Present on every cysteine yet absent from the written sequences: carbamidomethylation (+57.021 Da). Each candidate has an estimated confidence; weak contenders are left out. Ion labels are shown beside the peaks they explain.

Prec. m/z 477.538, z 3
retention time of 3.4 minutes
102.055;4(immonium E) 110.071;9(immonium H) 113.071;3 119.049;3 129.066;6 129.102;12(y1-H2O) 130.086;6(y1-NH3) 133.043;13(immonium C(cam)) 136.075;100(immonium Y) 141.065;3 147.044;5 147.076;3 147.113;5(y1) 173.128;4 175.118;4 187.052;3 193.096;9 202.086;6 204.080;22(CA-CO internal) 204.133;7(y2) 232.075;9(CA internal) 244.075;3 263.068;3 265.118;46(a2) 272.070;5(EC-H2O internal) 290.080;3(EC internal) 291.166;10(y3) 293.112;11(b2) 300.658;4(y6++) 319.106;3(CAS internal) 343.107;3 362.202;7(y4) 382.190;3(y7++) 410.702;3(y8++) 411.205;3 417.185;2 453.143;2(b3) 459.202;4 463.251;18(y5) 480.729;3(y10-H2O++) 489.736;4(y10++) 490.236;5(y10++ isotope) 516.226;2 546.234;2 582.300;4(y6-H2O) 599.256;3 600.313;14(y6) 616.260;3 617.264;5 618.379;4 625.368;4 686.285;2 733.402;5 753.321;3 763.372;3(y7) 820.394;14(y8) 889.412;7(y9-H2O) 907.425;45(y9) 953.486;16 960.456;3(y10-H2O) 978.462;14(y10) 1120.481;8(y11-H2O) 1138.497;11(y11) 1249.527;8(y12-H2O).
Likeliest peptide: YECASGYHTASGK
Est. probability: 0.99
Modified residues: only the fixed ones | Elemental formula: C60H87N17O22S | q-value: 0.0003 | Order not fixed by the main ion series: Y1-E2

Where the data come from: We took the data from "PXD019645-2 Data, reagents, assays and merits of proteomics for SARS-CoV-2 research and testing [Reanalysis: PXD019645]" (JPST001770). Digested with trypsin. Spectrometer: Orbitrap Fusion Lumos.